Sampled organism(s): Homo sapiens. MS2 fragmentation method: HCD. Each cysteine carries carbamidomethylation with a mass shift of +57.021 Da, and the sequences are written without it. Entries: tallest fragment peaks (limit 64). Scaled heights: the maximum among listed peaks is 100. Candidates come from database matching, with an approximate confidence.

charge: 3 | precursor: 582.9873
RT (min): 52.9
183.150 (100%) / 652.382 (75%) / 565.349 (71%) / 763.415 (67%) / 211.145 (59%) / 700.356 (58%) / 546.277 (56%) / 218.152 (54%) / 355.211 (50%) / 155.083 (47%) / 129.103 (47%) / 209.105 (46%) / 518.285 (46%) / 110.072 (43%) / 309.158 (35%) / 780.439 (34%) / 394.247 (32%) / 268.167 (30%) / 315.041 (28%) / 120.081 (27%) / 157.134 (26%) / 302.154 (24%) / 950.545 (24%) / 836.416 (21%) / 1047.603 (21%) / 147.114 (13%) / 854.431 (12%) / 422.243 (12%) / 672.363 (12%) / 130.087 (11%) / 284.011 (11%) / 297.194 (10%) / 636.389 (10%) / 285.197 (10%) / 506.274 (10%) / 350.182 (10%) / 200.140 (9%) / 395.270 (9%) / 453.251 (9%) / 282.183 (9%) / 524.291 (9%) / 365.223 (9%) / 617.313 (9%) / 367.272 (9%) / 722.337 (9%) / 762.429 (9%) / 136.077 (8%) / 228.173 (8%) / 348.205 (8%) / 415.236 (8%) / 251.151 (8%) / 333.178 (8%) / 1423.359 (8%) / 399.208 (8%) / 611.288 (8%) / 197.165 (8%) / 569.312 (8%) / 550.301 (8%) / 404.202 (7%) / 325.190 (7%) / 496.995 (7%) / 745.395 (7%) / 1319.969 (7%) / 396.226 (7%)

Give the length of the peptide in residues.
Residue count: 17.

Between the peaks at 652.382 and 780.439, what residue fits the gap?
The difference is 128.057, which corresponds to glutamine (Q), residue mass 128.059.

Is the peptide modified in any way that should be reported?
No, none.

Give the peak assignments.
a(2) at 183.150, y(6) at 652.382, y(5) at 565.349, y(7)-NH3 at 763.415, b(2) at 211.145, b(7) at 700.356, b(5) at 546.277, y(2) at 218.152, y(3) at 355.211, int(PG) at 155.083, y(1)-H2O at 129.103, int(HA) at 209.105, a(5) at 518.285, imm. H at 110.072, int(PGPG) at 309.158, y(7) at 780.439, int(PGL) at 268.167, imm. F at 120.081, int(LMG) at 302.154, y(9) at 950.545, b(9)-H2O at 836.416, y(10) at 1047.603, y(1) at 147.114, b(9) at 854.431, int(PGPGL) at 422.243, y(1)-NH3 at 130.087, y(2)-H2O at 200.140, y(7)-H2O at 762.429, int(PLH) at 348.205, int(LH) at 251.151, b(4) at 399.208, int(PGPGLQ) at 550.301, int(GPGL) at 325.190, int(PGLQ) at 396.226

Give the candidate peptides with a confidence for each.
PLMGFPGPGLQSPLHAK
Match probability: 99%

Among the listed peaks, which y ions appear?
y1, y2, y3, y5, y6, y7, y9 and y10.

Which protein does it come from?
Vasorin (VASN, Q6EMK4), residues 654 to 670.

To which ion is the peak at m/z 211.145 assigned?
Ion b(2) is the peak at m/z 211.145: the first 2 residues (PL), charge 1+.